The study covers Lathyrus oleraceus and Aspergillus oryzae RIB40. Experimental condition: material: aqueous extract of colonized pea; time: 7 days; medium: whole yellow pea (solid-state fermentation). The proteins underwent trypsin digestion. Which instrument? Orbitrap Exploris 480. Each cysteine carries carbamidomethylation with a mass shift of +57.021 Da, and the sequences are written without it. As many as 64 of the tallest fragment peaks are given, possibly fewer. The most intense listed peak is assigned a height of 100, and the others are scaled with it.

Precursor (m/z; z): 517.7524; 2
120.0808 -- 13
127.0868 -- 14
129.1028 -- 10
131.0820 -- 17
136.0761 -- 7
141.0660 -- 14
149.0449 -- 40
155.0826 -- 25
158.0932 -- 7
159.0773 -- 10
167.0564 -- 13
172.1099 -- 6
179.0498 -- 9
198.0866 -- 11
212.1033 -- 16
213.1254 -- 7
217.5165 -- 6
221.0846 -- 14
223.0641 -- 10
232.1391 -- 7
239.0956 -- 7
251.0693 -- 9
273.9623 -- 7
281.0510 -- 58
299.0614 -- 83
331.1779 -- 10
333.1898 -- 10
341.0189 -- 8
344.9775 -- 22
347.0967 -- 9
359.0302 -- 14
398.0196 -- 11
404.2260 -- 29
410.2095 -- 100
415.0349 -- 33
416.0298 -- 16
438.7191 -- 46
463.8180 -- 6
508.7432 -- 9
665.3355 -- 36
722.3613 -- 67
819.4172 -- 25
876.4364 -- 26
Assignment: ASGPGFNATGR
Posterior probability: 99%
Not ruled out: none in contention
Mods: none
Molecular formula: C43H67N15O15
Monoisotopic mass: 1033.4941 Da
Explained intensity: 54%
Cleavages seen: 7 of 10
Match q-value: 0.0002
Organism: Aspergillus oryzae
Neutral mass: 1033.490 Da
Ion assignments: 120.0808 imm. F | 127.0868 int(GP-CO) | 131.0820 a2 | 141.0660 b2-H2O | 155.0826 int(GP) | 158.0932 y1-NH3 | 159.0773 b2 | 198.0866 b3-H2O | 212.1033 int(GPG) | 232.1391 y2 | 333.1898 y3 | 404.2260 y4 | 410.2095 y8++ | 438.7191 y9++ | 508.7432 parent-H2O++ | 665.3355 y6 | 722.3613 y7 | 819.4172 y8 | 876.4364 y9